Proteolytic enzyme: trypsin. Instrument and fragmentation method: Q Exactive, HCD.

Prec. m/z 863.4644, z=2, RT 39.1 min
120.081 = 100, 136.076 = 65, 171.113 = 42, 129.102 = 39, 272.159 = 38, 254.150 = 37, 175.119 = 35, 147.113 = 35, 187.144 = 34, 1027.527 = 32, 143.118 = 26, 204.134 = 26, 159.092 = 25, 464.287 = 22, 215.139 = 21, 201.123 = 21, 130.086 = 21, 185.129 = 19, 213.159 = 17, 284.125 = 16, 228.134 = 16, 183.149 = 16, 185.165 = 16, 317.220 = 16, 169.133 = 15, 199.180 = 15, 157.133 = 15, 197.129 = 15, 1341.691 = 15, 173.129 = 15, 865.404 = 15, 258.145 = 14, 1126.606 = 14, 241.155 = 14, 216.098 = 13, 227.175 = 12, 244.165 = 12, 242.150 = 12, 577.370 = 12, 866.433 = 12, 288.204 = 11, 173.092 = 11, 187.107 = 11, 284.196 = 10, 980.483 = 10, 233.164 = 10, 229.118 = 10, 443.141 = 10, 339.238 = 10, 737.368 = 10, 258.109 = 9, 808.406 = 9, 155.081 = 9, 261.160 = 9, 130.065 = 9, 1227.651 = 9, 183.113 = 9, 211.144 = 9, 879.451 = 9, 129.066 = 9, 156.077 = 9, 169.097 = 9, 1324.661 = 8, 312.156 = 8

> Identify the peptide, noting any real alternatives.
VATINTVGDFMLFLGK [confident, 99%]

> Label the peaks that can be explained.
120.08,immonium F
129.10,y1-H2O
130.09,y1-NH3
143.12,a2
147.11,y1
155.08,int. AT-H2O
171.11,b2
173.09,int. AT
173.13,int. TV-CO
183.11,int. TV-H2O
187.11,y2-NH3
187.14,int. TI-CO
197.13,int. TI-H2O
201.12,int. TV
204.13,y2
215.14,int. TI
216.10,int. NT
228.13,int. IN
233.16,int. LF-CO
244.17,a3
254.15,b3-H2O
258.15,int. TVG
261.16,int. LF
272.16,b3
317.22,y3
464.29,y4
577.37,y5
1027.53,y9
1126.61,y10
1227.65,y11
1324.66,y12-NH3
1341.69,y12

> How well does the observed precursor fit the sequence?
The mass error is -1.7 ppm, as the calculated m/z is 863.4658.

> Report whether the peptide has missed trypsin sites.
Missed cleavages: none.

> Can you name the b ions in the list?
b2 and b3.

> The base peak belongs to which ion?
The annotation at m/z 120.081 is immonium F, which stands for the immonium ion of phenylalanine.